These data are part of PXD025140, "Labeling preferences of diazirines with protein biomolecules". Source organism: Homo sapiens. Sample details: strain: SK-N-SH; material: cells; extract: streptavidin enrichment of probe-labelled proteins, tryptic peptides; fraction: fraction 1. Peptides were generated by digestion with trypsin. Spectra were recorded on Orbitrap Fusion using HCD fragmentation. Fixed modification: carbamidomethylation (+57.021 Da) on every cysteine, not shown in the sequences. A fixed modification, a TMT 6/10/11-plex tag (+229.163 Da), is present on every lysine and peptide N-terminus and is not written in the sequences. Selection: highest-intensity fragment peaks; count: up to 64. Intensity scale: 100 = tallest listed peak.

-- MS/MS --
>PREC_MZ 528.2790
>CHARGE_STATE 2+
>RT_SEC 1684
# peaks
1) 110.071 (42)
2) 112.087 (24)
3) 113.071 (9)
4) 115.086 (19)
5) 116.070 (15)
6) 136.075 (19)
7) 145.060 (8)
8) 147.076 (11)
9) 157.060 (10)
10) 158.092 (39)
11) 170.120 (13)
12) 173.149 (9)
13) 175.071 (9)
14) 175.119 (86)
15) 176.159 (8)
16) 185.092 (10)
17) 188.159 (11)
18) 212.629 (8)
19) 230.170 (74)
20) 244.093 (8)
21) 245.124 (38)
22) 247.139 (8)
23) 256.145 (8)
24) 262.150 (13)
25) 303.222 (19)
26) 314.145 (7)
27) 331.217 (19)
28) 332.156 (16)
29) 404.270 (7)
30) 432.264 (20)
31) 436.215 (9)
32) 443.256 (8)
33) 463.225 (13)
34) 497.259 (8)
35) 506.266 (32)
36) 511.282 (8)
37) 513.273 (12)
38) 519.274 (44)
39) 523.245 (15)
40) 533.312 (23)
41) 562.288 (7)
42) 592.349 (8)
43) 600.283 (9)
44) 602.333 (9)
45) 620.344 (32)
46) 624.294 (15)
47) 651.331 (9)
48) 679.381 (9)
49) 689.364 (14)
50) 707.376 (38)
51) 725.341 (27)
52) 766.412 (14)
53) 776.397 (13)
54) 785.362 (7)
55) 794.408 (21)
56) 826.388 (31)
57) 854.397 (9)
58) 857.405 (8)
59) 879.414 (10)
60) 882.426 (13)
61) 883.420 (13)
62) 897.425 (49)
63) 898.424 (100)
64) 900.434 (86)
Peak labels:
112.09	immonium R-NH3
158.09	y1-NH3
175.12	y1
230.17	intact tag
245.12	y2-NH3
262.15	y2
303.22	a1
331.22	b1
332.16	y3-NH3
404.27	a2
432.26	b2
436.22	y4
519.27	precursor-H2O^2
523.25	y5
533.31	b3
592.35	a4
602.33	b4-H2O
620.34	b4
624.29	y6
679.38	a5
689.36	b5-H2O
707.38	b5
725.34	y7
766.41	a6
776.40	b6-H2O
794.41	b6
Ranking:
1. TTTSSSSR, probability 99%
Precursor mass error: -2.2 ppm; Share of listed intensity explained: 49%; Bond coverage: 7 of 7; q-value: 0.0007; Measured neutral mass: 1054.543 Da; Termini: one end was not made by the enzyme